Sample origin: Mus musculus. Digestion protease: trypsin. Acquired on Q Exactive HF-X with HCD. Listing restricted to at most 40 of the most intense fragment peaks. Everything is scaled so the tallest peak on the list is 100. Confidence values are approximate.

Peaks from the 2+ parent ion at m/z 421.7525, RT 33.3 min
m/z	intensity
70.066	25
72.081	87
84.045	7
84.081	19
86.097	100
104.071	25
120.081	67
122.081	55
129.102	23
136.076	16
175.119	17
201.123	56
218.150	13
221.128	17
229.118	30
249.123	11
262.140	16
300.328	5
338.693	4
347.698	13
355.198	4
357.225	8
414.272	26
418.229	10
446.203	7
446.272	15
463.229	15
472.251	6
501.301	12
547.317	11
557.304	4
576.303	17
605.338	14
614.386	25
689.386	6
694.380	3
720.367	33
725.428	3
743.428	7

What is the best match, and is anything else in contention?
#1 VELSPVAK	0.99

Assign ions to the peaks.
70.066 -> immonium P | 72.081 -> immonium V | 84.045 -> immonium E-H2O | 84.081 -> immonium K-NH3 | 86.097 -> immonium L/I | 129.102 -> y1-H2O | 201.123 -> a2 | 218.150 -> y2 | 229.118 -> b2 | 355.198 -> int. SPVA | 414.272 -> y4 | 501.301 -> y5 | 614.386 -> y6 | 743.428 -> y7
Probably mixed in: KGNYILSAGVDK [z=3] - 262.140 -> y2 | 418.229 -> y4 | 463.229 -> b4 | 576.303 -> y6 | 689.386 -> y7